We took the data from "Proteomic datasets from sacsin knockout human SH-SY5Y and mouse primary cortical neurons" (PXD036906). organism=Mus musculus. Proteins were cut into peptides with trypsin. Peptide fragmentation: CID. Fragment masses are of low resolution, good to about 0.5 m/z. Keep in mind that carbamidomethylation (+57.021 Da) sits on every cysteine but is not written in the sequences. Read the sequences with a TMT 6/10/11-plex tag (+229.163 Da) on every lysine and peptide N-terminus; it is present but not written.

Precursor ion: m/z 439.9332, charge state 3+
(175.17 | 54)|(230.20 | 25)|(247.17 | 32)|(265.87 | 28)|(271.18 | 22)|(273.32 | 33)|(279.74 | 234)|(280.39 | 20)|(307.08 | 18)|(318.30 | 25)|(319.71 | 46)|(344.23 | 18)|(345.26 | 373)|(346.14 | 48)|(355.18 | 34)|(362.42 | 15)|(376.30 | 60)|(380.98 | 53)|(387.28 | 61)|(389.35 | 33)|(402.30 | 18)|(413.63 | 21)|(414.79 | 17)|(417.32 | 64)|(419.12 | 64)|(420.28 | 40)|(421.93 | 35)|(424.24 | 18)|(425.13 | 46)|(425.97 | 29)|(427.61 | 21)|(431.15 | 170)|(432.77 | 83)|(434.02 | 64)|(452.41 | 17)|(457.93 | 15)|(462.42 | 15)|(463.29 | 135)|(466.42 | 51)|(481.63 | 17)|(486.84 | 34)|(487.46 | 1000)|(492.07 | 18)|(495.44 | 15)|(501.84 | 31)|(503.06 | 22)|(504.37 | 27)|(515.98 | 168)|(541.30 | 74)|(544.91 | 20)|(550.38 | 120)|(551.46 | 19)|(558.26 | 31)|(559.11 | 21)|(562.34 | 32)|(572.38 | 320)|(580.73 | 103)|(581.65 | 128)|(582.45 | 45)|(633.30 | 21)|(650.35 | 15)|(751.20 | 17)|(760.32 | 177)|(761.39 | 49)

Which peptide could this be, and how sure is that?
DGRPLYVLR (confidence 0.99)

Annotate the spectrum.
487.46: y8++, 345.26: b1, 572.38: b8++, 279.74: b3++, 515.98: b7++, 550.38: y4, 541.30: b3-NH3, 387.28: y3, 175.17: y1, 380.98: y6++, 466.42: b6++, 558.26: b3, 551.46: y4 iso1

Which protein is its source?
SEC14-like protein 1 (Sec14l1, A8Y5H7), residues 337 to 345.